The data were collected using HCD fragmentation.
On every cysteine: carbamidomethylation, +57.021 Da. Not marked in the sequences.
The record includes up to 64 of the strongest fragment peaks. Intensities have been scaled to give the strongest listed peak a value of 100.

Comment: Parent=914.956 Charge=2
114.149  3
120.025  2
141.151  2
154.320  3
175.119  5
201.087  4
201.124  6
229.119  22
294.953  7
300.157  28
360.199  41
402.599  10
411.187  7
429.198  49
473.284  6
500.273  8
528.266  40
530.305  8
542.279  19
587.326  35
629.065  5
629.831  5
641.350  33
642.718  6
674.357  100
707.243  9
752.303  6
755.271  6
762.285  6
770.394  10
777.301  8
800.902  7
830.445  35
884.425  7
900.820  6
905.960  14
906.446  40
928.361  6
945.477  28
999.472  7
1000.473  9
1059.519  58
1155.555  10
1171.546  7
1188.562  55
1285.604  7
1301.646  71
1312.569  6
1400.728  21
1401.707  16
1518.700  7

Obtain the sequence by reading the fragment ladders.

For the precursor at m/z 914.956 in charge state 2+, the neutral mass is 1827.897 Da.

y ions read from the C-terminal end; the starting point is water plus a proton (19.018):
y1 175.119: +156.101 = R
y3 360.199: +185.080 = tentatively A + N, or G + Q, order unknown
y4 473.284: +113.085 = L/I
y5 530.305: +57.021 = G
y6 587.326: +57.021 = G
y7 674.357: +87.031 = S
y 830.445: +156.088 = tentatively R, or G + V, order unknown
y 945.477: +115.032 = D
y 1059.519: +114.042 = N
y 1188.562: +129.043 = E
y 1301.646: +113.084 = L/I
Last y -> MH+ (whole peptide): 527.26 = an unresolved gap

b-ion series, N-terminus onward, starting at 1.007 (a proton):
b2 229.119: +228.112 = tentatively D + L/I, or E + V, or M + P, order unknown
b3 300.157: +71.038 = A
b4 429.198: +129.041 = E
b5 528.266: +99.068 = V
b6 641.350: +113.084 = L/I
b7 770.394: +129.044 = E
b9 999.472: +229.078 = tentatively D + N, order unknown
b 1155.555: +156.083 = tentatively R, or G + V, order unknown

Combined: [228.112 Da]AEVLEND[156.083 Da]SGGL[185.080 Da]R. These steps give only the mass of each gap. Mass does not tell L from I, so L stands for either.

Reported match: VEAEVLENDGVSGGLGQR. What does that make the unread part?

228.112 Da is VE, whose residues add up to 228.111.
156.083 Da is GV, whose residues add up to 156.090.
185.080 Da is GQ, whose residues add up to 185.080.
Calculated mass 1827.896 Da; observed 1827.897 Da.

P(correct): 99%
Ions assigned:
- y1, 175.119
- y3, 360.199
- y4, 473.284
- y5, 530.305
- y6, 587.326
- y7, 674.357
- y9, 830.445
- y10, 945.477
- y11, 1059.519
- y12, 1188.562
- y13, 1301.646
- y16^2+, 800.902
- b2, 229.119
- b3, 300.157
- b4, 429.198
- b5, 528.266
- b6, 641.350
- b7, 770.394
- b9, 999.472
- b11, 1155.555
- b4-H2O, 411.187
- a2, 201.124
- a5, 500.273
- precursor-NH3^2+, 906.446
- internal-EA, 201.087